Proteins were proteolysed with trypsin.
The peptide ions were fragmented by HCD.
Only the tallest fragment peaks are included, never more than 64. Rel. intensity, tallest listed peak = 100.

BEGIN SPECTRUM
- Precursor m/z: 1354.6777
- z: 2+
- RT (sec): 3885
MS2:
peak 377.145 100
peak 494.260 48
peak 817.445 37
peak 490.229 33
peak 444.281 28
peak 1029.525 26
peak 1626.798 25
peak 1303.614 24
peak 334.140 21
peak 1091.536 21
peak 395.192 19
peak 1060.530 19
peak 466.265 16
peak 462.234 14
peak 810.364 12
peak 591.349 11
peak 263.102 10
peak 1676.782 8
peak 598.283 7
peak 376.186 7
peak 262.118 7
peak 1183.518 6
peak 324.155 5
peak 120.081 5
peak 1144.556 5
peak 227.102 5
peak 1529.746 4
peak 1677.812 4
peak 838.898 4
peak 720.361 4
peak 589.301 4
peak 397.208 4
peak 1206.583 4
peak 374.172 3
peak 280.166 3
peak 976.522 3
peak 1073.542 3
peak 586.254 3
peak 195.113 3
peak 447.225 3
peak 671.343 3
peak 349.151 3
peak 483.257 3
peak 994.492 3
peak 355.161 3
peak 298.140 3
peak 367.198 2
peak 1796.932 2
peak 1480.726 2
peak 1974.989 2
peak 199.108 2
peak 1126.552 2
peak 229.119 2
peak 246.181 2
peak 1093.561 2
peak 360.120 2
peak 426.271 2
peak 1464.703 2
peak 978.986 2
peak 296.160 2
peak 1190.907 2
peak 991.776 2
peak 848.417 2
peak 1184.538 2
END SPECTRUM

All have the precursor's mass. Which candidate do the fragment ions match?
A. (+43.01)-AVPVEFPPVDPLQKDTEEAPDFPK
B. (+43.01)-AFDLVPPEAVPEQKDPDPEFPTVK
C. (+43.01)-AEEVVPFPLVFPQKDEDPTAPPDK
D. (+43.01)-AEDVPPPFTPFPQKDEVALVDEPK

B
A count of matched b and y ions gives 0 for A, 13 for B, 2 for C and 0 for D.

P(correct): 99%
Assignments: 377.15 is b3; 494.26 is int. PPEAV; 817.45 is y7; 490.23 is b4; 444.28 is y4; 1029.53 is y9; 1626.80 is y14; 395.19 is int. PPEA; 1060.53 is y19 2+; 462.23 is a4; 591.35 is y5; 263.10 is int. FD; 598.28 is int. PEQKD; 376.19 is int. FDL; 262.12 is b2; 324.16 is int. PPE; 120.08 is F immonium; 1144.56 is y10; 227.10 is int. PE; 1529.75 is y13; 589.30 is b5; 397.21 is int. PEAV; 374.17 is int. PEF; 586.25 is int. PDPEF; 195.11 is int. PP; 671.34 is int. PEFPTV; 349.15 is a3; 483.26 is int. PEQK; 355.16 is int. PEQ; 298.14 is int. PEA; 199.11 is int. PT; 229.12 is int. DL; 246.18 is y2; 426.27 is y4-H2O